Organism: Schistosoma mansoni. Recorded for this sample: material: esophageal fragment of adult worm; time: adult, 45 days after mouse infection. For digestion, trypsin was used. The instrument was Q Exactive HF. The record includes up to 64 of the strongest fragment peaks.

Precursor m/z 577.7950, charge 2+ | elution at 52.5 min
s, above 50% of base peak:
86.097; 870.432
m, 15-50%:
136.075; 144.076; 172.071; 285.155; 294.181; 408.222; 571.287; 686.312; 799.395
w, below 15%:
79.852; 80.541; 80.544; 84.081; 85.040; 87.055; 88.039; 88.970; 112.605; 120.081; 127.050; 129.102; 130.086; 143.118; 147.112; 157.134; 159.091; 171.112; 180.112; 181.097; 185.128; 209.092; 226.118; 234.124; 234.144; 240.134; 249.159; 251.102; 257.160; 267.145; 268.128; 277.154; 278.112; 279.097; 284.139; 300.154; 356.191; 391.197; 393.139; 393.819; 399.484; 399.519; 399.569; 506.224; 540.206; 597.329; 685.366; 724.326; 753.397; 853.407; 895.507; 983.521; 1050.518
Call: NGLAIDYNFK (prob. 99%)
Modified residues: none | Theoretical neutral mass: 1153.5768 Da | Backbone bonds with an ion: 8 of 9 | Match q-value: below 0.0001 | Stretches of unproven order: N1-G2
Interpreted peaks: 147.11 y(1)+, 294.18 y(2)+, 408.22 y(3)+, 571.29 y(4)+, 686.31 y(5)+, 799.40 y(6)+, 870.43 y(7)+, 983.52 y(8)+, 172.07 b(2)+, 285.16 b(3)+, 356.19 b(4)+, 129.10 y(1)-H2O+, 130.09 y(1)-NH3+, 277.15 y(2)-NH3+, 391.20 y(3)-NH3+, 853.41 y(7)-NH3+, 267.15 b(3)-H2O+, 268.13 b(3)-NH3+, 87.06 a(1)+, 144.08 a(2)+, 257.16 a(3)+, 143.12 int(GL-CO), 157.13 int(LA-CO), 171.11 int(GL), 185.13 int(LA), 251.10 int(DY-CO), 278.11 int(YN), 279.10 int(DY), 300.15 int(AID), 393.14 int(DYN), 506.22 int(IDYN), 540.21 int(DYNF), 84.08 immonium K-NH3, 86.10 immonium L/I, 88.04 immonium D, 120.08 immonium F, 136.08 immonium Y